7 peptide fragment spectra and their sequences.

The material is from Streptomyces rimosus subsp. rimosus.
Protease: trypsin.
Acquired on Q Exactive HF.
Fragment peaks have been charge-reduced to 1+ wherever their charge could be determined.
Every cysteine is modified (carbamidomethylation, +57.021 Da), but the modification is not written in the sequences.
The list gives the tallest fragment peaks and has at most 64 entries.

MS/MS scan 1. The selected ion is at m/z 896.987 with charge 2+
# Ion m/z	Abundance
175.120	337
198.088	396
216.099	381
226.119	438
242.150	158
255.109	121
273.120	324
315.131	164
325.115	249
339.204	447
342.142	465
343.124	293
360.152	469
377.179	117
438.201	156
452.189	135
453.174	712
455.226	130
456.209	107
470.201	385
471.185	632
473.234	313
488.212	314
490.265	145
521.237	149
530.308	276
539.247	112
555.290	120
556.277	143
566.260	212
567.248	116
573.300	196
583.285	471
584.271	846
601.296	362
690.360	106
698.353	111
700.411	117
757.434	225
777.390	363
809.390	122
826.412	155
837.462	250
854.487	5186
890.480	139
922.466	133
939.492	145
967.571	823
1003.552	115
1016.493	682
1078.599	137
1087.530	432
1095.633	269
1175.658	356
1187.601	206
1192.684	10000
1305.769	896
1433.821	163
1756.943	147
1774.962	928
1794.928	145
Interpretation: QSGSQLPQLPGGLGGLQR - 99%
Calculated mass: 1791.9591 Da
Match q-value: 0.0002
From protein: Ser or Arg-related nuclear matrix protein (SRIMR7_12400, A0ABY3YZN4)
Taxon: Streptomyces rimosus
Observed mass: 1791.959 Da
Order not fixed by the main ion series: Q1-S2, G12-L13, G14-Q17
Peak labels: 1192.68: y12, 854.49: y9, 1305.77: y13, 584.27: b6-NH3, 967.57: y10, 471.19: b5-NH3, 583.29: b6-H2O, 360.15: b4, 342.14: b4-H2O, 339.20: int(QLP), 226.12: int(PQ), 198.09: b2-H2O, 470.20: b5-H2O, 216.10: b2, 601.30: b6, 1175.66: y12-NH3, 175.12: y1, 273.12: b3, 488.21: b5, 343.12: b4-NH3, 530.31: y5, 1095.63: y11, 837.46: y9-NH3, 757.43: y8, 573.30: a6, 1433.82: y14, 242.15: int(QL), 826.41: b8, 939.49: b9, 1078.60: y11-NH3, 922.47: b9-NH3, 255.11: b3-H2O, 700.41: y7, 698.35: b7

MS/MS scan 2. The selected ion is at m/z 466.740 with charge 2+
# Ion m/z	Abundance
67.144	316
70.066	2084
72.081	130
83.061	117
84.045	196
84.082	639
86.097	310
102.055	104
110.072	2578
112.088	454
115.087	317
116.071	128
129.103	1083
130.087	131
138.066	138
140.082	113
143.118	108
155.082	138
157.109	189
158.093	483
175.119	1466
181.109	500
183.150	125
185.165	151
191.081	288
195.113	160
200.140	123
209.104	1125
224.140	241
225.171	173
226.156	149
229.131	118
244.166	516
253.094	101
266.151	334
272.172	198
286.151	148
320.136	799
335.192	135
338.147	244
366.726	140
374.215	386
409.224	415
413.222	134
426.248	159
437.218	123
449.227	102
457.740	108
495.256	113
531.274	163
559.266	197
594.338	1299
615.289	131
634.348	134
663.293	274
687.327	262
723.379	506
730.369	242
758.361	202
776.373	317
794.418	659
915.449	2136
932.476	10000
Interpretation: RLCEAGAR - 90%
Calculated mass: 931.4658 Da
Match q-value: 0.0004
From protein: DUF1266 domain-containing protein (SRIMR7_06845, A0ABY3YV02)
Taxon: Streptomyces rimosus
Observed mass: 931.465 Da
Order not fixed by the main ion series: C3-E4, A5-G6
Peak labels: 932.48: prec, 175.12: y1, 158.09: y1-NH3, 112.09: imm R-NH3, 374.22: y4, 776.37: y7, 86.10: imm L/I, 663.29: y6, 687.33: b6, 730.37: a7, 758.36: b7, 559.27: b4, 84.05: imm E-H2O, 157.11: y1-H2O, 531.27: a4, 286.15: y3-NH3, 229.13: y2-NH3, 457.74: prec-H2O 2+, 102.06: imm E

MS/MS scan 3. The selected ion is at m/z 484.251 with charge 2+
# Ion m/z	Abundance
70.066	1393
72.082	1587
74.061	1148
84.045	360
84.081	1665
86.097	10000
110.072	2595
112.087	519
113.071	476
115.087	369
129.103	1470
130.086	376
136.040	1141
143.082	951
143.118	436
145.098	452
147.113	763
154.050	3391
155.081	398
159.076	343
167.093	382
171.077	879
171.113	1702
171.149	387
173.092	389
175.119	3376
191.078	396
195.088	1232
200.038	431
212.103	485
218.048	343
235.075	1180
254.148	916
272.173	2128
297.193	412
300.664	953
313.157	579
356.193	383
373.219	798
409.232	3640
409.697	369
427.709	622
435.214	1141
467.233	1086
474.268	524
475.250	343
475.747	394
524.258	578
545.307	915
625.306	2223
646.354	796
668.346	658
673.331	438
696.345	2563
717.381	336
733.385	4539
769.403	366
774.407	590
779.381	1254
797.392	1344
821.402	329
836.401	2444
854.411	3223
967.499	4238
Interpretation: IGTATDHPR - 99%
Calculated mass: 966.4883 Da
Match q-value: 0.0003
From protein: ATP-binding protein (SRIMR7_10810, A0ABY3YX62)
Taxon: Streptomyces rimosus
Observed mass: 966.487 Da
Order not fixed by the main ion series: T3-A4
Peak labels: 86.10: imm L/I, 967.50: prec, 409.23: y3, 175.12: y1, 854.41: y8, 110.07: imm H, 836.40: y8-H2O, 625.31: y5, 272.17: y2, 171.11: b2, 70.07: imm P, 797.39: y7, 779.38: y7-H2O, 74.06: imm T, 254.15: b3-H2O, 427.71: y8 2+, 313.16: y5 2+, 524.26: y4, 112.09: imm R-NH3, 145.10: int(TA-CO), 143.12: a2, 155.08: int(TA-H2O), 173.09: int(TA), 475.25: prec-H2O 2+, 159.08: int(GT)

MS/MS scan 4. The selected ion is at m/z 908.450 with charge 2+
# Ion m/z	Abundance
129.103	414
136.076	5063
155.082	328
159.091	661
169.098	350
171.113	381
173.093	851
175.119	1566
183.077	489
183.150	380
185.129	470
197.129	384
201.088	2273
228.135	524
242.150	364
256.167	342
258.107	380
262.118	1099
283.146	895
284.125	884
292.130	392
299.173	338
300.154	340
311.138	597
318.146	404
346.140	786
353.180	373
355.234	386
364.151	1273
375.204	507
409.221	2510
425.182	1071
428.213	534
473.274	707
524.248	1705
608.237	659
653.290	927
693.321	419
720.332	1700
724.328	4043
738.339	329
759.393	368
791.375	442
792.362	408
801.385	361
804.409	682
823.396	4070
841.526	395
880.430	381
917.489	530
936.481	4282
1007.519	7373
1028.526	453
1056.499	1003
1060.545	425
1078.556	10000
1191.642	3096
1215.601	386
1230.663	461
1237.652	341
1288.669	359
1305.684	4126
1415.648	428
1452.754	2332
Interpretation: EAYFNLAALVAEDFSR - 99%
Calculated mass: 1814.8839 Da
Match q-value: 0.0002
From protein: CobQ/CobB/MinD/ParA nucleotide binding domain protein (SRIMR7_10690, A0ABY3YXA1)
Taxon: Streptomyces rimosus
Observed mass: 1814.885 Da
Order not fixed by the main ion series: E1-A2, F14-S15
Peak labels: 1078.56: y10, 1007.52: y9, 136.08: imm Y, 936.48: y8, 1305.68: y12, 823.40: y7, 724.33: y6, 1191.64: y11, 409.22: y3, 1452.75: y13, 201.09: b2, 524.25: y4, 720.33: b6-H2O, 175.12: y1, 364.15: b3, 262.12: int(FN), 425.18: int(YFN), 653.29: y5, 283.15: int(YF-CO), 173.09: a2, 346.14: b3-H2O, 608.24: b5-NH3, 311.14: int(YF), 228.14: int(NL), 375.20: int(FNL), 183.08: b2-H2O, 185.13: int(LA), 791.38: b7-H2O, 1060.55: y10-H2O, 792.36: b7-NH3, 355.23: int(AALV), 880.43: b8, 171.11: int(VA), 1288.67: y12-NH3, 256.17: int(LAA), 300.15: int(VAE), 299.17: int(NLA)

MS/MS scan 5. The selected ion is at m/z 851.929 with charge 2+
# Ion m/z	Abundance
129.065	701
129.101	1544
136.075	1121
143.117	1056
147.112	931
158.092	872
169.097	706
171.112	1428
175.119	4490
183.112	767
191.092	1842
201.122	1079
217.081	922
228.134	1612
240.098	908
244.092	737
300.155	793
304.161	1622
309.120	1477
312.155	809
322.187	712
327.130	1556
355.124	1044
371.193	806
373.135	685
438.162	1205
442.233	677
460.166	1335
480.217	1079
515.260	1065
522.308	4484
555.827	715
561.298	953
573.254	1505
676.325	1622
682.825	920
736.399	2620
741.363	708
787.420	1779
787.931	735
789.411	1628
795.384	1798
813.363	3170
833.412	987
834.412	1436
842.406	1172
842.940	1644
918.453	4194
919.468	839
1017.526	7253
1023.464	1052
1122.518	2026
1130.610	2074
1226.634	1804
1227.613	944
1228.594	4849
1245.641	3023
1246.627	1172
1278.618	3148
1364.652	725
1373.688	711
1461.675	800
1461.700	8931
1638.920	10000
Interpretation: ISEQDIVELDEERK - 99%
Calculated mass: 1701.8421 Da
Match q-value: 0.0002
From protein: SPFH domain / Band 7 family protein (SRIMR7_14220, A0ABY3Z0N1)
Taxon: Streptomyces rimosus
Observed mass: 1701.843 Da
Order not fixed by the main ion series: E11-R13
Peak labels: 1017.53: y8, 1228.59: y10-NH3, 918.45: y7, 1245.64: y10, 1130.61: y9, 795.38: y13 2+, 789.41: y6, 676.33: y5, 129.10: y1-H2O, 573.25: b5, 460.17: int(SEQD), 201.12: b2, 355.12: int(EQD-H2O), 561.30: y4, 1227.61: y10-H2O, 147.11: y1, 312.16: b3-H2O, 183.11: b2-H2O, 1373.69: y11, 373.14: int(EQD)

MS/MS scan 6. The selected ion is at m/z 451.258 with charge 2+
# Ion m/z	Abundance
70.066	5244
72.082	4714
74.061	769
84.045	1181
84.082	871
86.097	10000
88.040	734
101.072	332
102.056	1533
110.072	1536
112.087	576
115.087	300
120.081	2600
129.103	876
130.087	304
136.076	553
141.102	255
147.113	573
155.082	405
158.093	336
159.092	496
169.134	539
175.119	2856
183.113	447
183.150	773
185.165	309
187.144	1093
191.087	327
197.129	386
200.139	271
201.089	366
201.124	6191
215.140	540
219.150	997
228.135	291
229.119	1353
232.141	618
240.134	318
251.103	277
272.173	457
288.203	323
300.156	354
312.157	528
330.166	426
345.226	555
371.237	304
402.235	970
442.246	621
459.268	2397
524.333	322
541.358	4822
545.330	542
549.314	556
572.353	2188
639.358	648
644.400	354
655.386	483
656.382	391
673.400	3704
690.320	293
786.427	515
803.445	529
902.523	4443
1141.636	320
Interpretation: DLTLNIGR - 99%
Calculated mass: 900.5029 Da
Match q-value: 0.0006
From protein: UDP-glucose 4-epimerase (galE3, A0ABY3Z6Q0)
Taxon: Streptomyces rimosus
Observed mass: 900.501 Da
Order not fixed by the main ion series: D1-L2
Peak labels: 86.10: imm L/I, 201.12: a2, 673.40: y6, 175.12: y1, 459.27: y4, 572.35: y5, 229.12: b2, 187.14: int(LT-CO), 74.06: imm T, 88.04: a1, 232.14: y2, 112.09: imm R-NH3, 345.23: y3, 215.14: int(LT), 312.16: b3-H2O, 655.39: y6-H2O, 330.17: b3, 197.13: int(LT-H2O), 158.09: y1-NH3, 228.14: int(LN), 200.14: int(LN-CO)

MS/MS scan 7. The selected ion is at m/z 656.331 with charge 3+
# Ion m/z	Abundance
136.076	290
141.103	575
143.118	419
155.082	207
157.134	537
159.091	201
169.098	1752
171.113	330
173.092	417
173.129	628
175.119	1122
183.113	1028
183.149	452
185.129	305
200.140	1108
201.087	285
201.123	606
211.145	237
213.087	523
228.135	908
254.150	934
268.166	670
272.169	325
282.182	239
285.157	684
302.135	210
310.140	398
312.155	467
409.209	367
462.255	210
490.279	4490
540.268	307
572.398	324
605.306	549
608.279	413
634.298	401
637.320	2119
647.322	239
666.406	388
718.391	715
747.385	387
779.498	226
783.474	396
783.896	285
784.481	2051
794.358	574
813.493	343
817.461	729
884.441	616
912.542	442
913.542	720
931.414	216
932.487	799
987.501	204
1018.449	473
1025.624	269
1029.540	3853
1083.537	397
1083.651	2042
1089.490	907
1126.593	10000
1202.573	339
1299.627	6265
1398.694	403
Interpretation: VTAEPAVPIASHWFGNDR - 99%
Calculated mass: 1965.9697 Da
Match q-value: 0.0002
From protein: L,D-transpeptidase LppS (lppS3, A0ABY3YXU9)
Taxon: Streptomyces rimosus
Observed mass: 1965.971 Da
Order not fixed by the main ion series: V1-T2, A3-E4, P5-A6, F14-D17
Peak labels: 1299.63: y11, 175.12: y1, 183.11: b2-H2O, 254.15: b3-H2O, 1089.49: y9, 268.17: int(PAV), 173.13: a2, 201.12: b2, 794.36: y6, 1018.45: y8, 608.28: y5, 1398.69: y12, 1202.57: y10, 783.90: y14 2+, 282.18: int(PIA), 931.41: y7, 302.14: int(TAE), 159.09: imm W